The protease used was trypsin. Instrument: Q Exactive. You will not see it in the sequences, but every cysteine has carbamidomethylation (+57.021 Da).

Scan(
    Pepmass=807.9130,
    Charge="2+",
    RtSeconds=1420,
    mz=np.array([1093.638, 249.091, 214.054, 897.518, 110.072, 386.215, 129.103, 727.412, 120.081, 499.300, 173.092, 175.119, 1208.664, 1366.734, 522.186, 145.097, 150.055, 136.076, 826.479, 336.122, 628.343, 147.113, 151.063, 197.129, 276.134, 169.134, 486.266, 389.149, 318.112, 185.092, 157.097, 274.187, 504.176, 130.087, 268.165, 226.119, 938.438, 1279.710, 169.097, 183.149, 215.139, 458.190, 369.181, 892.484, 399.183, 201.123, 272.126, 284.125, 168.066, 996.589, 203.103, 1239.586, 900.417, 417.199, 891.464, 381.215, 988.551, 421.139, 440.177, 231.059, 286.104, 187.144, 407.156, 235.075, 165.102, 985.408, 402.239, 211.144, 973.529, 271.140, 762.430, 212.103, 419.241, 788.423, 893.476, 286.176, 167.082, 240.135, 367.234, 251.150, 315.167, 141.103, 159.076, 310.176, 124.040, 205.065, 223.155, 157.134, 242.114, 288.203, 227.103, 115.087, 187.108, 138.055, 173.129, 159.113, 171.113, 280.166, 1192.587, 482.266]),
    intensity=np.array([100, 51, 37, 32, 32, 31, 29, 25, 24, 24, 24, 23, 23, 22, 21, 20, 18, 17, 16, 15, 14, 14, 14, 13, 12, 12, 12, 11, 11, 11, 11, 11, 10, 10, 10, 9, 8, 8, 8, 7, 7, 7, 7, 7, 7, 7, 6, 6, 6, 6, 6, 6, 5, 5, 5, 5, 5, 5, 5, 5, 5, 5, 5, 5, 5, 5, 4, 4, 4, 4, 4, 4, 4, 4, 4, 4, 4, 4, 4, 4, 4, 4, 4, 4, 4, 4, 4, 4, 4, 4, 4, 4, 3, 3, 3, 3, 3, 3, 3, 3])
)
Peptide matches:
1. TM[Oxidation]SADPVAVVELPNR (prob. 0.99)
Mods: oxidation on M2; Intensity explained: 51%; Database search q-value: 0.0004; Observed mass: 1613.811 Da; Order not shown by the fragments: T1-M2, P13-N14
Peak identities:
175.119	y1
386.215	y3
499.300	y4
628.343	y5
727.412	y6
826.479	y7
897.518	y8
996.589	y9
1093.638	y10
1208.664	y11
1279.710	y12
1366.734	y13
249.091	b2
336.122	b3
407.156	b4
522.186	b5
185.092	b2-CH4SO
272.126	b3-CH4SO
318.112	b3-H2O
389.149	b4-H2O
458.190	b5-CH4SO
504.176	b5-H2O
159.076	internal SA
169.134	internal PV-CO
171.113	internal VA
183.149	internal LP-CO
197.129	internal PV
211.144	internal LP
212.103	internal PN
235.075	internal M[Oxidation]S
268.165	internal PVA
284.125	internal ADP
367.234	internal PVAV
421.139	internal M[Oxidation]SAD